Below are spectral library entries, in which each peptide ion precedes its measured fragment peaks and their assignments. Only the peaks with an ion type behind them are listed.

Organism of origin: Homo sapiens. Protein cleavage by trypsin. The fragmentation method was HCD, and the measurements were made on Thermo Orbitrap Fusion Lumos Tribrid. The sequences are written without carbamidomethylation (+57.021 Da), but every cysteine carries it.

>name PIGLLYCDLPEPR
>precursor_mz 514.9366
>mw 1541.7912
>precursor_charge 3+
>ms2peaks
133.043;130 = immonium C(cam)
136.076;477 = immonium Y
158.092;35 = y1-NH3
175.119;124 = y1
183.149;118 = a2
199.107;48 = int(PE-CO)
211.144;48 = b2
227.103;76 = int(PE)
249.637;181 = y4(2+)
255.145;166 = y2-NH3
268.166;258 = b3
272.172;862 = y2
276.065;99 = int(CD)
277.156;50 = int(LY)
284.197;77 = int(IGL)
353.255;211 = a4
381.250;391 = b4
401.214;46 = y3
439.128;59 = int(YCD)
466.340;134 = a5
494.334;297 = b5
498.267;999 = y4
611.355;166 = y5
629.403;42 = a6
657.397;103 = b6
726.378;165 = y6
Confidence in the match: secure